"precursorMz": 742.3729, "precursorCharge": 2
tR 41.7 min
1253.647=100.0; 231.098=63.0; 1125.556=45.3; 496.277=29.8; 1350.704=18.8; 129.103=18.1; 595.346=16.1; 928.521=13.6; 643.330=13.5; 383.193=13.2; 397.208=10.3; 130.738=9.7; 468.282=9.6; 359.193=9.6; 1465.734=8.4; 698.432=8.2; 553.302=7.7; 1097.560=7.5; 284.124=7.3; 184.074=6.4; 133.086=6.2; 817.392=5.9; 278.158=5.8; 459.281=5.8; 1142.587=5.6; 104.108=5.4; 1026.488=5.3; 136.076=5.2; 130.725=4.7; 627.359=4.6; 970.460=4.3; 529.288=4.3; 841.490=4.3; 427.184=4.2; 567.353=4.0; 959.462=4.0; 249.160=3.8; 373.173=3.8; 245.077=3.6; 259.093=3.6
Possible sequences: {"TEKLGHKSEDKPD": "55%", "RDPALNSGVSQKPD": "20%"}
Precursor neutral mass: 1482.731 Da
Explained peaks for the first candidate:
1253.647 → b11
231.098 → b2
1125.556 → b10
1350.704 → b12
359.193 → b3
1097.560 → a10
373.173 → internal-EDK
245.077 → internal-ED

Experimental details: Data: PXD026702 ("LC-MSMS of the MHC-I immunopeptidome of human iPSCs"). The sample was taken from Homo sapiens. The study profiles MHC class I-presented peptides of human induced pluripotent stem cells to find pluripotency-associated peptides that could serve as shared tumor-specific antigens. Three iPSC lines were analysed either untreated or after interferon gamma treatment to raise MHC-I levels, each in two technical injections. Take into account that no protease digestion was applied to these peptides. Acquisition instrument: Q Exactive HF.